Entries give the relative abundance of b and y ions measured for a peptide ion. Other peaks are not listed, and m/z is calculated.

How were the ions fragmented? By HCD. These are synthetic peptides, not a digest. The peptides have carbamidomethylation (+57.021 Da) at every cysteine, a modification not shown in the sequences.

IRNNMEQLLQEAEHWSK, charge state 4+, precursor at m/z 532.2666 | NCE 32
147.113 17 y1
234.145 18 y2
249.643 8 b4^2
270.192 4 b2
279.145 2 y4^2
315.163 7 b5^2
376.521 3 y9^3
379.185 6 y6^2
379.684 15 b6^2
384.235 4 b3
420.224 22 y3
443.706 14 y7^2
443.714 14 b7^2
498.278 100 b4
507.736 21 y8^2
557.283 20 y4
564.278 48 y9^2
620.820 30 y10^2
620.827 30 b10^2
629.319 55 b5
684.849 20 y11^2
685.348 13 b11^2
686.326 12 y5
749.370 8 y12^2
757.363 25 y6
758.361 41 b6
886.405 55 y7
886.420 55 b7
999.504 6 b8
1014.464 17 y8
1127.548 11 y9
1240.632 3 y10
1240.647 3 b10

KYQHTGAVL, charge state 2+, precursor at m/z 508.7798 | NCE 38
132.102 59 y1
231.170 36 y2
279.145 11 b4^2
292.166 5 b2
329.669 23 b5^2
358.180 100 b6^2
393.698 77 b7^2
420.224 19 b3
557.283 38 b4
597.336 7 y6
715.352 18 b6
786.389 86 b7
885.458 14 b8

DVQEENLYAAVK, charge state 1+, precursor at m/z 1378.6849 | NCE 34
147.113 8 y1
215.103 12 b2
246.181 11 y2
317.218 16 y3
343.161 39 b3
388.255 46 y4
472.204 42 b4
551.319 58 y5
601.246 43 b5
664.403 20 y6
715.289 43 b6
778.446 19 y7
828.373 100 b7
907.488 10 y8
991.437 15 b8
1036.531 4 y9
1062.474 10 b9
1133.511 7 b10
1164.589 3 y10
1232.579 1 b11
1263.658 3 y11

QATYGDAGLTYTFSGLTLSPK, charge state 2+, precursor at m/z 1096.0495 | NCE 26
147.113 1 y1
200.103 24 b2
244.166 41 y2
301.151 20 b3
331.198 45 y3
444.282 7 y4
464.214 7 b4
521.235 3 b5
545.329 25 y5
636.262 18 b6
658.413 2 y6
707.299 15 b7
715.435 20 y7
764.321 10 b8
802.467 27 y8
864.446 6 y17^2
877.405 24 b9
945.978 19 y18^2
949.535 32 y9
978.453 13 b10
996.502 15 y19^2
1032.020 3 y20^2
1050.583 59 y10
1141.516 5 b11
1213.646 60 y11
1242.564 2 b12
1314.694 100 y12
1427.778 20 y13
1484.800 56 y14
1555.837 22 y15
1670.864 6 y16
1727.885 15 y17
1890.948 3 y18

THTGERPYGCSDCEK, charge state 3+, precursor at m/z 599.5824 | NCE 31
147.113 10 y1
239.114 54 b2
276.155 3 y2
340.162 6 b3
436.186 10 y3
551.213 2 y4
580.251 2 b10^2
636.261 3 y10^2
638.245 2 y5
681.281 4 b12^2
700.782 3 y11^2
729.293 28 y12^2
761.296 3 b13^2
779.817 100 y13^2
855.297 1 y7
1115.413 3 y9

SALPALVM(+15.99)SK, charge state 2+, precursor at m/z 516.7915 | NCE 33
147.113 2 y1
159.076 30 b2
234.145 4 y2
272.160 10 b3
369.213 1 b4
381.215 99 y7^2
437.757 6 y8^2
440.250 1 b5
480.249 17 y4
593.333 30 y5
664.370 35 y6
761.423 100 y7
874.507 3 y8

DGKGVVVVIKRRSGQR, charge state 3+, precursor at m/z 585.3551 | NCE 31
175.119 10 y1
301.151 5 b3
358.172 10 b4
447.231 2 y4
457.241 8 b5
550.344 7 y9^2
556.309 3 b6
599.878 15 y10^2
649.412 50 y11^2
697.933 4 b13^2
698.947 19 y12^2
727.457 100 y13^2
790.473 4 b15^2

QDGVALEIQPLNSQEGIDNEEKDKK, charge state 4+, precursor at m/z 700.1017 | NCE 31
147.113 7 y1
244.093 4 b2
275.208 15 y2
301.114 3 b3
390.235 4 y3
400.183 6 b4
471.220 9 b5
503.246 2 y8^2
518.330 3 y4
584.304 11 b6
588.299 4 y10^2
615.306 22 y16^3
647.372 2 y5
652.820 3 y11^2
713.346 47 b7
716.849 2 y12^2
760.365 8 y13^2
817.387 19 y14^2
826.430 8 b8
873.929 9 y15^2
890.447 7 y24^3
890.458 7 y7
922.455 100 y16^2
954.489 4 b9
986.485 5 y17^2
1005.485 5 y8
1043.027 2 y18^2
1175.590 4 y10
1304.633 3 y11

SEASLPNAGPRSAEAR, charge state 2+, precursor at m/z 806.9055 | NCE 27
175.119 19 y1
217.082 5 b2
246.156 94 y2
288.119 5 b3
375.151 10 b4
457.744 6 y9^2
488.235 4 b5
533.268 4 y5
563.292 18 y11^2
619.834 8 y12^2
698.868 100 y14^2
1125.576 8 y11
1367.655 85 b14
1438.692 16 b15

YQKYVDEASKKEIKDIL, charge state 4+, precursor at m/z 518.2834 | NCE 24
132.102 44 y1
245.186 6 y2
292.129 33 b2
341.682 12 b5^2
382.236 5 y10^3
399.195 28 b6^2
420.224 6 b3
425.250 11 y11^3
429.768 13 y7^2
447.566 9 b11^3
463.593 24 y12^3
463.716 9 b7^2
488.308 4 y4
490.581 4 b12^3
496.615 7 y13^3
499.235 3 b8^2
537.332 20 y9^2
550.970 7 y14^3
570.974 4 b14^3
572.850 40 y10^2
583.287 15 b4
593.668 100 y15^3
601.392 4 y5
606.798 2 b10^2
609.316 10 b15^3
636.354 33 y16^3
637.372 36 y11^2
647.011 44 b16^3
670.846 2 b11^2
682.356 6 b5
694.885 63 y12^2
730.435 6 y6
744.419 6 y13^2
797.383 6 b6
825.951 7 y14^2
858.529 2 y7
926.425 1 b7

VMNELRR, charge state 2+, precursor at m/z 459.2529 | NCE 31
175.119 96 y1
231.116 30 b2
287.177 7 y4^2
331.220 6 y2
344.198 33 y5^2
345.159 10 b3
409.719 100 y6^2
444.304 23 y3
474.202 10 b4
573.347 8 y4
587.286 2 b5
687.390 44 y5
743.387 38 b6
818.430 19 y6

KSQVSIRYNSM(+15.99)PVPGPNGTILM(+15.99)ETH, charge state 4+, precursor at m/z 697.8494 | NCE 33
156.077 100 y1
257.124 10 y2
267.105 3 y4^2
386.167 4 y3
533.202 8 y4
538.796 4 b9^2
564.771 5 y10^2
582.312 24 b10^2
641.808 6 y12^2
646.286 16 y5
655.830 56 b11^2
704.356 7 b12^2
753.890 23 b13^2
759.371 7 y6
830.927 5 b15^2
917.440 6 y8
1282.610 4 y12

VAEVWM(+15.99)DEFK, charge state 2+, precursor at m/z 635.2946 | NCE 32
147.113 9 y1
171.113 100 b2
294.181 20 y2
300.155 73 b3
399.224 7 b4
423.224 9 y3
436.186 14 y6^2
485.721 5 y7^2
538.251 26 y4
585.303 2 b5
585.760 1 y9^2
685.286 36 y5
732.339 1 b6
847.365 1 b7
871.365 86 y6
970.434 40 y7
1099.476 34 y8
1170.514 22 y9